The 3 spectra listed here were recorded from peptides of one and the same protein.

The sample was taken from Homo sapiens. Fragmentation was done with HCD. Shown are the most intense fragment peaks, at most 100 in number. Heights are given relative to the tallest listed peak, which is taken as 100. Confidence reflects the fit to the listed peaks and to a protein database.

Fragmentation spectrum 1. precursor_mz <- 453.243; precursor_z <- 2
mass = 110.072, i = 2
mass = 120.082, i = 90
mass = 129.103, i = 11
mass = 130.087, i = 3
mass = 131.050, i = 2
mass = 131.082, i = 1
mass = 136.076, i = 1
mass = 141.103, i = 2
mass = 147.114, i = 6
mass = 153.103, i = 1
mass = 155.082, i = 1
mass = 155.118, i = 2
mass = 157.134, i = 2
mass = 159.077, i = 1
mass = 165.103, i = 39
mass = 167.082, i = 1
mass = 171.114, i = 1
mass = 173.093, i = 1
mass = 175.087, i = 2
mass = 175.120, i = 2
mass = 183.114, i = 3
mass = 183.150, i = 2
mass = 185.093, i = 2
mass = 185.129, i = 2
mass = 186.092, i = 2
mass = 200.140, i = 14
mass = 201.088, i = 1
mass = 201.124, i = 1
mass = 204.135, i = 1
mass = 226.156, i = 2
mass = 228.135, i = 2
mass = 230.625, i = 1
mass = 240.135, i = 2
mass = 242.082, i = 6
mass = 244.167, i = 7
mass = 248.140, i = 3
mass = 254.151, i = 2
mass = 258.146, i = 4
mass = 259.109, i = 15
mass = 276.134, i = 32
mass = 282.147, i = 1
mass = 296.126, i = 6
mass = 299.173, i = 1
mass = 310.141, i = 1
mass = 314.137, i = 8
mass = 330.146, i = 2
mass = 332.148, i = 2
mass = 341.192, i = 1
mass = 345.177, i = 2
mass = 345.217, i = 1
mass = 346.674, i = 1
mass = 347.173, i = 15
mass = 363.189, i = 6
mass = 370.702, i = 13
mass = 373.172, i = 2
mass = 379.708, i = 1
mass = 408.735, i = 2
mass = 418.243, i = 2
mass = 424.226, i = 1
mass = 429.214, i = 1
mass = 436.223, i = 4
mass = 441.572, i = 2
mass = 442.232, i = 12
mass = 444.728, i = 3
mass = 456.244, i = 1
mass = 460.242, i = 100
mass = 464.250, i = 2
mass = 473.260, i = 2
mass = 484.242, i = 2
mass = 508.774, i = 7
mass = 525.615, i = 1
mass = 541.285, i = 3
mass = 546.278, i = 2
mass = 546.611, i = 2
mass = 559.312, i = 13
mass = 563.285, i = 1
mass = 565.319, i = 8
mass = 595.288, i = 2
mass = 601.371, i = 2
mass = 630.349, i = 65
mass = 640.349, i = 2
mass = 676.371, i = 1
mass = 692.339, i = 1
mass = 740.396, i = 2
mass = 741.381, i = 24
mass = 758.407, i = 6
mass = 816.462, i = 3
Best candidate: FQAVPSEK
Reliability: confident, 99%
Fragment assignments: 460.24 = y4; 120.08 = immonium F; 630.35 = y6; 276.13 = b2; 741.38 = y7-17; 347.17 = b3; 259.11 = b2-17; 559.31 = y5; 370.70 = y7-18(2+); 442.23 = y4-18; 129.10 = y1-18; 314.14 = int PSE; 758.41 = y7; 363.19 = y3; 296.13 = int PSE-18; 147.11 = y1; 258.15 = y2-18; 130.09 = y1-17; 248.14 = a2; 444.73 = prec-17(2+); 185.09 = int PS; 345.18 = y3-18; 740.40 = y7-18; 330.15 = b3-17; 167.08 = int PS-18; 379.71 = y7(2+); 299.17 = int QAV; 230.63 = y4(2+); 171.11 = int AV; 429.21 = b4-17

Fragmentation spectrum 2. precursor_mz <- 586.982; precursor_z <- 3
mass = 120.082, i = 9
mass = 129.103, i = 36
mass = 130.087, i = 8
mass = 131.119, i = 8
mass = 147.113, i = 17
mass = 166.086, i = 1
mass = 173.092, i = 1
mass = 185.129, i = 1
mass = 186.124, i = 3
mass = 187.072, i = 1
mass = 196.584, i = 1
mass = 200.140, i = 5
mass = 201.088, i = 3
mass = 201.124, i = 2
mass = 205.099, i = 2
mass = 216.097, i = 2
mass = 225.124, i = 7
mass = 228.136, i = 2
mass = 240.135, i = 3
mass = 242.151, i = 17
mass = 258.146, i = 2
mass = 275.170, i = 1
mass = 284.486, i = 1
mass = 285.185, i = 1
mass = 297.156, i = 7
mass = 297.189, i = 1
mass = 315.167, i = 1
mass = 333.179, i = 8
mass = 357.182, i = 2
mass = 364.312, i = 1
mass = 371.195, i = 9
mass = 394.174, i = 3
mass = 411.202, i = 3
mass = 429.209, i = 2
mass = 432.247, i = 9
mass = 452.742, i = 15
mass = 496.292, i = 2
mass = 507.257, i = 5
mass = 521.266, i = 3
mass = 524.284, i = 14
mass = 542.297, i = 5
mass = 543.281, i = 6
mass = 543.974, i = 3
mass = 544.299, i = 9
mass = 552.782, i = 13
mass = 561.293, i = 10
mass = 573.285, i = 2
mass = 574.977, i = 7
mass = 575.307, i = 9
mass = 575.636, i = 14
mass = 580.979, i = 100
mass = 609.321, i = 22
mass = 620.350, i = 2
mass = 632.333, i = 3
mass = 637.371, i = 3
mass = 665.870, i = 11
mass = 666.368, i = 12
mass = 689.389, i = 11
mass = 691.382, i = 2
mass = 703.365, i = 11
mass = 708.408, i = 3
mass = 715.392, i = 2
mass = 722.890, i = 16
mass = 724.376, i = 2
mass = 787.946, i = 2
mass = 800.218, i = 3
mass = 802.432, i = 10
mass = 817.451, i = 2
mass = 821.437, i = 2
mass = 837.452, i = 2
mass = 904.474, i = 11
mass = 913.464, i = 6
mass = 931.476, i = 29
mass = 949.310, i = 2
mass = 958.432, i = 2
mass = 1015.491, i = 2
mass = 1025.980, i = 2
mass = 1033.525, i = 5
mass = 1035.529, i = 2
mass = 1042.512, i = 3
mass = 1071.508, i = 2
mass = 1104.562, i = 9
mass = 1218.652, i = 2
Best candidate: EGKNILAESQKEVGEK
Reliability: confident, 99%
Fragment assignments: 580.98 = prec-18(3+); 129.10 = y1-18; 609.32 = y11(2+); 147.11 = y1; 722.89 = y13(2+); 452.74 = y8(2+); 524.28 = b5-18; 552.78 = y10(2+); 666.37 = y12(2+) M+1; 665.87 = y12(2+); 904.47 = y8; 689.39 = y6; 561.29 = y5; 432.25 = y4; 1104.56 = y10; 130.09 = y1-17; 333.18 = y3; 297.16 = b3-18; 543.28 = y5-18; 1033.53 = y9; 542.30 = b5; 200.14 = int NI-28; 411.20 = b4-18; 637.37 = b6-18; 201.09 = int AE; 708.41 = b7-18; 186.12 = int GK; 228.14 = int NI; 429.21 = b4; 817.45 = y7; 837.45 = b8-18; 216.10 = int SQ; 1015.49 = y9-18; 258.15 = y2-18; 315.17 = b3; 185.13 = int LA; 187.07 = b2; 173.09 = int AE-28

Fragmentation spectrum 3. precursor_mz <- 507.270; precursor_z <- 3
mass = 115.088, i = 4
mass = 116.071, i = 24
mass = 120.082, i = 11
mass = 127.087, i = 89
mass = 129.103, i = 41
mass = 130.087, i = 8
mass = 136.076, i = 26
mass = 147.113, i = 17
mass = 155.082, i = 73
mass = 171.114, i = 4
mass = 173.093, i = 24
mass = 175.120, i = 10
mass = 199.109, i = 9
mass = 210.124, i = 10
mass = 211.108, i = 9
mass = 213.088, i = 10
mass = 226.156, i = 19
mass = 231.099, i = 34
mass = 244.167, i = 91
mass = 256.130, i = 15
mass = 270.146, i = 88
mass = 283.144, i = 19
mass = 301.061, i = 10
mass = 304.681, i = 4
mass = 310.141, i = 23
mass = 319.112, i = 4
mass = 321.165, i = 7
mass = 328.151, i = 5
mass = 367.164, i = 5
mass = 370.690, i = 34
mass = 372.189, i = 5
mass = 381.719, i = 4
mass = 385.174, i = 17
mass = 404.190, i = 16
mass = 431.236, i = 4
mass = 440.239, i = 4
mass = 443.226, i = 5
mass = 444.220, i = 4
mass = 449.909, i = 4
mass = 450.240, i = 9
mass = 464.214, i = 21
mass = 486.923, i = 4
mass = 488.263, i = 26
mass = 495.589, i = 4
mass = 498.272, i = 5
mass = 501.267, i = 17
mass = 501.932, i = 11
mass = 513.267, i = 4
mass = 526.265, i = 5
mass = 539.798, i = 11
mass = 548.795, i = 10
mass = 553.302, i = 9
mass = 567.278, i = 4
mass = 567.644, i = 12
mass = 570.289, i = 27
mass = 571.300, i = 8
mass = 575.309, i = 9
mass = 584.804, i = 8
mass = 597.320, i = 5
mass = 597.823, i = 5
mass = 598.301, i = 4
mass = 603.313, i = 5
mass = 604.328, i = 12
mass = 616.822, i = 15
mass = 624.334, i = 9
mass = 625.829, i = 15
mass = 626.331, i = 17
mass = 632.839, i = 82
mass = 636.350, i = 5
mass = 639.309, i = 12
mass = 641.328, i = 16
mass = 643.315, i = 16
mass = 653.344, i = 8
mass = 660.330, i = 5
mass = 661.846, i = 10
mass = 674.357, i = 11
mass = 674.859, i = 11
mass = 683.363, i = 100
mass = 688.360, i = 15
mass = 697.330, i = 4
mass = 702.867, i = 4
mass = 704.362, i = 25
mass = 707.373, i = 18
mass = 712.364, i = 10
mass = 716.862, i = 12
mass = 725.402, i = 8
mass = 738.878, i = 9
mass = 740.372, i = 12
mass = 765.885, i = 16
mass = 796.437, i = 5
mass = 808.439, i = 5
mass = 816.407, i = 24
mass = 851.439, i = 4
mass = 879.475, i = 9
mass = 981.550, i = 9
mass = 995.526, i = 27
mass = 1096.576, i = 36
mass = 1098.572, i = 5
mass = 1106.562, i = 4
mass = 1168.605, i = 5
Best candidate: GPTGERPLAAGKDPGP
Reliability: confident, 99%
Fragment assignments: 683.36 = y14(2+); 127.09 = a2; 270.15 = y3; 632.84 = y13(2+); 155.08 = b2; 570.29 = y6; 488.26 = y15(3+); 173.09 = y2; 116.07 = y1; 385.17 = y4; 626.33 = b13(2+) M+1; 501.27 = prec-18(3+); 641.33 = y7; 616.82 = b13-18(2+); 256.13 = b3; 625.83 = b13(2+); 604.33 = y12(2+); 674.86 = y14-17(2+); 539.80 = y11(2+); 674.36 = b14(2+); 712.36 = y8; 213.09 = int DP; 199.11 = int PT; 624.33 = y13-17(2+); 879.48 = b9; 321.17 = y7(2+); 367.16 = y4-18; 372.19 = int AGKD; 808.44 = b8; 171.11 = int PT-28; 444.22 = int TGER; 702.87 = b15(2+); 440.24 = b9(2+); 431.24 = b9-18(2+); 513.27 = y5; 598.30 = b6

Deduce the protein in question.
Myosin light chain kinase 2, skeletal/cardiac muscle (MYLK2, Q9H1R3).

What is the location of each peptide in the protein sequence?
GPTGERPLAAGKDPGP (23-38), EGKNILAESQKEVGEK (195-210), FQAVPSEK (230-237).

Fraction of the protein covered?
They cover 40 of 596 residues (7%).